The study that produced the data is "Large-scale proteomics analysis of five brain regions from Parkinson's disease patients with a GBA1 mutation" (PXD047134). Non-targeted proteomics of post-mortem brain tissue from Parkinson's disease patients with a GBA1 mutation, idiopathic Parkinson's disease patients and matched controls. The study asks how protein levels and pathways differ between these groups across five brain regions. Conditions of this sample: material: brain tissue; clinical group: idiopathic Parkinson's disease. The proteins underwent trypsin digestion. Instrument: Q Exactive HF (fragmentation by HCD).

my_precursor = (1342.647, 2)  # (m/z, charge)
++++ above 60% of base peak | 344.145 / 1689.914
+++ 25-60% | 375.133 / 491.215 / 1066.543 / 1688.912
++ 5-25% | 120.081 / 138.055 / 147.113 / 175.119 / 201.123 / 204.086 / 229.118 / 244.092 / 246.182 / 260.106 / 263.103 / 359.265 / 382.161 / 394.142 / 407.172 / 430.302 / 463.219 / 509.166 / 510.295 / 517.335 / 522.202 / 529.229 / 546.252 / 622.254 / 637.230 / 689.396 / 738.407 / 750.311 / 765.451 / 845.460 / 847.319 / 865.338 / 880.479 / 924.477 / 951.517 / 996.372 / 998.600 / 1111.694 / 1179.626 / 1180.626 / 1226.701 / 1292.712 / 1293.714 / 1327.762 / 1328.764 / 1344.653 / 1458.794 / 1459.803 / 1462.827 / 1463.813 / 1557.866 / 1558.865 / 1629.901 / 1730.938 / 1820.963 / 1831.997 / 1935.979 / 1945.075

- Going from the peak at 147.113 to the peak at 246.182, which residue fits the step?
  Gap: 99.069 | Match: valine (V) | Residue mass: 99.068

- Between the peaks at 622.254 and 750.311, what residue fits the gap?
  The spacing of 128.057 matches glutamine (Q), whose residue mass is 128.059.

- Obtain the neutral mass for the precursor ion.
  2683.279 Da, the result of (m/z minus 1.00728) times 2.

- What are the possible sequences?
  DLDFMQDMPEGLLLDADTFSALVK 99%

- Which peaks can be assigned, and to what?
  120.081 [immonium F] | 147.113 [y1] | 201.123 [a2] | 229.118 [b2] | 244.092 [int QD] | 246.182 [y2] | 260.106 [int MQ] | 263.103 [int DF] | 344.145 [b3] | 359.265 [y3] | 375.133 [int MQD] | 394.142 [int DFM] | 407.172 [int FMQ] | 430.302 [y4] | 463.219 [a4] | 491.215 [b4] | 510.295 [int PEGLL] | 517.335 [y5] | 522.202 [int DFMQ] | 622.254 [b5] | 750.311 [b6] | 765.451 [y7] | 865.338 [b7] | 880.479 [y8] | 951.517 [y9] | 996.372 [b8] | 1066.543 [y10] | 1179.626 [y11] | 1180.626 [y11 isotope] | 1292.712 [y12] | 1293.714 [y12 isotope] | 1462.827 [y14] | 1688.912 [y16] | 1689.914 [y16 isotope]

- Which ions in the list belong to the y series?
  y1, y2, y3, y4, y5, y7, y8, y9, y10, y11, y12, y14 and y16.